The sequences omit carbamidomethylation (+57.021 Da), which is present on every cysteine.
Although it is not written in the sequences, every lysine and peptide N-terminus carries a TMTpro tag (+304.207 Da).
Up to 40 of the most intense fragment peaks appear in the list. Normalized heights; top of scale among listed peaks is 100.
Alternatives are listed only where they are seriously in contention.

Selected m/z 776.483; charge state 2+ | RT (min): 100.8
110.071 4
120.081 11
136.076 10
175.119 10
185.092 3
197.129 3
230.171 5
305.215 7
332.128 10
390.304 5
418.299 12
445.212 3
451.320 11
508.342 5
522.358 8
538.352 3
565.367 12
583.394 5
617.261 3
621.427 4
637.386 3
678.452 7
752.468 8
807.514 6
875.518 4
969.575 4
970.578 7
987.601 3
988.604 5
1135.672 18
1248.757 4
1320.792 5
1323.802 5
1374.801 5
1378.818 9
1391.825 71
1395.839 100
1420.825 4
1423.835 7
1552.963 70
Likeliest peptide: LFIQYPVLVR
How sure: 99%
Mods: only the fixed ones
Molecular formula: C70[13C]7H123N15[15N]2O16
Monoisotopic mass: 1550.9509 Da
Intensity explained: 19%
Bond coverage: 5 of 9
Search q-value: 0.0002
Stretches of unproven order: Q4-Y5, P6-V9
Identified fragments: 120.08 = imm F, 136.08 = imm Y, 175.12 = y(1)+, 305.22 = whole tag, 390.30 = a(1)+, 418.30 = b(1)+, 565.37 = b(2)+, 583.39 = y(5)+, 678.45 = b(3)+, 969.58 = b(5)+, 970.58 = y(8)-NH3+, 987.60 = y(8)+

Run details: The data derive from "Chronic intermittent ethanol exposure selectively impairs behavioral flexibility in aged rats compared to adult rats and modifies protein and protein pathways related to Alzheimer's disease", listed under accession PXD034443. Taxonomy: Rattus norvegicus. Conditions of this sample: material: hippocampus; time: young adult (8 weeks old at start); tmt mix: ethanol gavage and water gavage rats; fraction: 3. Proteolysis was carried out with trypsin. The spectra were recorded on Q Exactive HF.